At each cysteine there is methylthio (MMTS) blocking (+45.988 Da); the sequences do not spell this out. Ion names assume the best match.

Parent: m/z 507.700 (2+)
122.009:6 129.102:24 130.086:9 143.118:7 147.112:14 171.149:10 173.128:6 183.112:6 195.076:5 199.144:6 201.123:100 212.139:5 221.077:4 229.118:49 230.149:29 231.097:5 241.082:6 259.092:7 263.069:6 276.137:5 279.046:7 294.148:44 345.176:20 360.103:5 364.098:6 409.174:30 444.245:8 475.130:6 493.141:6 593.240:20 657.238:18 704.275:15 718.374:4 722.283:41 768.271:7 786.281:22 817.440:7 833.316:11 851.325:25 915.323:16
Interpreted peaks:
147.11	y(1) +K
294.15	y(2) +M(ox)
409.17	y(3) +D
657.24	y(5) +CV
786.28	y(6) +E
915.32	y(7) +E
229.12	b(2) +VE
129.10	y(1)-H2O
130.09	y(1)-NH3
230.15	y(2)-CH4SO
276.14	y(2)-H2O
345.18	y(3)-CH4SO
444.25	y(4)-CH4SO
593.24	y(5)-CH4SO
722.28	y(6)-CH4SO
768.27	y(6)-H2O
851.33	y(7)-CH4SO
201.12	a(2)
231.10	int EE-CO
241.08	int EE-H2O
259.09	int EE
263.07	int DM(ox)
279.05	int EC
364.10	int CVD
493.14	int ECVD
Possible identities:
* VEECVDM(ox)K - 99%
Elemental formula: C39H67N9O16S3 | Theoretical neutral mass: 1013.3868 Da | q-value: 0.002 | Measured neutral mass: 1013.385 Da | Order not shown by the fragments: C4-V5

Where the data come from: Organism(s): Marchantia polymorpha. The sample was digested using trypsin. The fragmentation method was HCD, and the measurements were made on Orbitrap Exploris 480.